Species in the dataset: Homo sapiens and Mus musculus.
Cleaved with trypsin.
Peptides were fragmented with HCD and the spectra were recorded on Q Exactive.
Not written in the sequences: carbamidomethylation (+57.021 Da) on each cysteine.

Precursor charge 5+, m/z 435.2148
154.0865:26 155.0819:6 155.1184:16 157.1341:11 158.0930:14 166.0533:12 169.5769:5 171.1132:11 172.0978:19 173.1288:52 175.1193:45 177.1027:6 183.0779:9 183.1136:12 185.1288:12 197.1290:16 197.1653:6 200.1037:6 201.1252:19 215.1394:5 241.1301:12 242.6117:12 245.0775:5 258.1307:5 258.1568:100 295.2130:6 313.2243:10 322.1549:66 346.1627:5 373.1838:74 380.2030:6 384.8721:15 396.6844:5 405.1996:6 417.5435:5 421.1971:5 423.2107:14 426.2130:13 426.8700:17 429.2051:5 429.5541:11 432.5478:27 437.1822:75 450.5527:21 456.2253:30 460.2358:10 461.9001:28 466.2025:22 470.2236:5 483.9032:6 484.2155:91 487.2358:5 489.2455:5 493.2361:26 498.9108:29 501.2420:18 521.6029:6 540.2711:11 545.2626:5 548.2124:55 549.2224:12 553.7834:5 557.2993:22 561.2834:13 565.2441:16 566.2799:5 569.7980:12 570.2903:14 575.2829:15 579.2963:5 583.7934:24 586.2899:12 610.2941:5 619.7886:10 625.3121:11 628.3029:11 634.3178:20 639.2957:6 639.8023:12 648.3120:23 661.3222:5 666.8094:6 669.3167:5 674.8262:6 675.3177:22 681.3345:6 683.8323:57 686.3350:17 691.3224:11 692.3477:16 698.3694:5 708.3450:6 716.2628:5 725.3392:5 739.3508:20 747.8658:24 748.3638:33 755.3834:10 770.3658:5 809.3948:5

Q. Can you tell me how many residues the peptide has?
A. 18 residues.

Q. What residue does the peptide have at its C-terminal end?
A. Arginine, written R.

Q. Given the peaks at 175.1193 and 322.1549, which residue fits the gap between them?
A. A gap of 147.0356 fits methionine (M) with oxidation, residue mass 147.0354.

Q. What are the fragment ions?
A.
175.1193 → y1
322.1549 → y2
437.1822 → y3
565.2441 → y4
313.2243 → b3
557.2993 → b5
686.3350 → b6
583.7934 → b10^2
648.3120 → b11^2
432.5478 → b11^3
683.8323 → b12^2
456.2253 → b12^3
747.8658 → b13^2
498.9108 → b13^3
579.2963 → b15^3
158.0930 → y1-NH3
258.1568 → y2-CH4SO
373.1838 → y3-CH4SO
501.2420 → y4-CH4SO
548.2124 → y4-NH3
183.1136 → b2-NH3
295.2130 → b3-H2O
540.2711 → b5-NH3
669.3167 → b6-NH3
770.3658 → b7-NH3
575.2829 → b10-NH3^2
639.8023 → b11-NH3^2
674.8262 → b12-H2O^2
675.3177 → b12-NH3^2
739.3508 → b13-NH3^2
380.2030 → internal KNH
466.2025 → internal HEAQ
748.3638 → b13^2 M+1

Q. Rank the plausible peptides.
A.
1. KALEDETKNHEAQIQDM[Oxidation]R 0.99

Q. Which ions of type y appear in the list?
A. y1, y2, y3 and y4.

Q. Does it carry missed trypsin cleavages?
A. Cleavage was missed after K1 and K8, for a total of 2.